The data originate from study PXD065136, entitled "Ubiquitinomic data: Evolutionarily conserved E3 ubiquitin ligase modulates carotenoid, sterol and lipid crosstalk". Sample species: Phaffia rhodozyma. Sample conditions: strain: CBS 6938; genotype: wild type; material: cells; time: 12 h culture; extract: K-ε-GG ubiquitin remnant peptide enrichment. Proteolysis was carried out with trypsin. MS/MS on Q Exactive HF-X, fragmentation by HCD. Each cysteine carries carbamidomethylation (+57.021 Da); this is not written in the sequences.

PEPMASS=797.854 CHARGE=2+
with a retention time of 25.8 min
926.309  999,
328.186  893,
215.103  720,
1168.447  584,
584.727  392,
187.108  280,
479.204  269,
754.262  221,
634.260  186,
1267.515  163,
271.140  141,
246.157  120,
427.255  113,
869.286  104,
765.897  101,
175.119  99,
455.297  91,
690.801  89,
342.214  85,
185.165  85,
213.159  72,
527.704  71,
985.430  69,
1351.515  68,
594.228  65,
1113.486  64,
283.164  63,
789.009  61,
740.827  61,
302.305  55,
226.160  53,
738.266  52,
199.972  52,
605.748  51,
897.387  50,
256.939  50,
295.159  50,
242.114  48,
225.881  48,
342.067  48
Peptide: DVLVK(gg)GDCDSGCR
Reliability: very strong
Mods: a diglycine remnant of ubiquitin on K5
Molecular formula: C61H103N21O25S2
Theoretical neutral mass: 1593.6875 Da
Intensity explained: 80%
Backbone bonds with an ion: 9 of 12
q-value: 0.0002
Precursor neutral mass: 1593.693 Da
Explained peaks: 926.31 -> y8; 328.19 -> b3; 215.10 -> b2; 1168.45 -> y9; 584.73 -> y9^2+; 187.11 -> a2; 479.20 -> y4; 754.26 -> y6; 634.26 -> y10^2+; 1267.52 -> y10; 427.26 -> b4; 869.29 -> y7; 175.12 -> y1; 455.30 -> internal-LVK(gg); 690.80 -> y11^2+; 342.21 -> internal-VK(gg); 185.17 -> internal-VL-CO; 213.16 -> internal-VL; 594.23 -> y5